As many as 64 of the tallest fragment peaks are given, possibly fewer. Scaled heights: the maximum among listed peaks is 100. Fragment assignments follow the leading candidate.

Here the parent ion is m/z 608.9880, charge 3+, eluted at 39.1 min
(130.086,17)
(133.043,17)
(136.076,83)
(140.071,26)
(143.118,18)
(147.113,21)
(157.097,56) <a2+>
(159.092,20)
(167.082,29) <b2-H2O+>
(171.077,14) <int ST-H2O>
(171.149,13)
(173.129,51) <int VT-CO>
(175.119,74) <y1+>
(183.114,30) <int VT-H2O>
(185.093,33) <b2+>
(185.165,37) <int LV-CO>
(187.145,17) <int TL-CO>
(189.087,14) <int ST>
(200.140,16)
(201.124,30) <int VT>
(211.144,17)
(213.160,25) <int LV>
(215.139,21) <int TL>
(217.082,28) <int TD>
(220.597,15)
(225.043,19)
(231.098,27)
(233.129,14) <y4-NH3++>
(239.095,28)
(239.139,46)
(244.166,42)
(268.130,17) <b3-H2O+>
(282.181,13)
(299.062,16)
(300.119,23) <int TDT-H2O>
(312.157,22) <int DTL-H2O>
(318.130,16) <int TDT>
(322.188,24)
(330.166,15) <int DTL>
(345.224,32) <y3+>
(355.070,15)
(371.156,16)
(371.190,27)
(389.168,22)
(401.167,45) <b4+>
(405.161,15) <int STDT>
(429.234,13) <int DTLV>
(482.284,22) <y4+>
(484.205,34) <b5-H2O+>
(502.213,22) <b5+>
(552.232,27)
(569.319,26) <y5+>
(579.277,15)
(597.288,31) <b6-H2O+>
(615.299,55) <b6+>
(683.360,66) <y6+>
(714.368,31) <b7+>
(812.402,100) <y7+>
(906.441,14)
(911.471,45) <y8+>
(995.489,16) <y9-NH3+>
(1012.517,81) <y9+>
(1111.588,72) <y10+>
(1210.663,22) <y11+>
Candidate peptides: {"PSTDTLVVTVENSHGLR": "almost certain, 99%"}
Mods: none | Molecular formula: C77H129N23O28 | Monoisotopic mass: 1823.9377 Da | Intensity explained: 68% | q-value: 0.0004 | From protein: C4a anaphylatoxin (LOC100059239, A0A9L0R7H5) | Residues: 169-185 | Precursor neutral mass: 1823.942 Da

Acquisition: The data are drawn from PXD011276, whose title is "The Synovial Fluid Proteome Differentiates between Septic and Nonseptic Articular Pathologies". The sample is from Equus caballus. The digest was prepared with trypsin. Instrument = Q Exactive.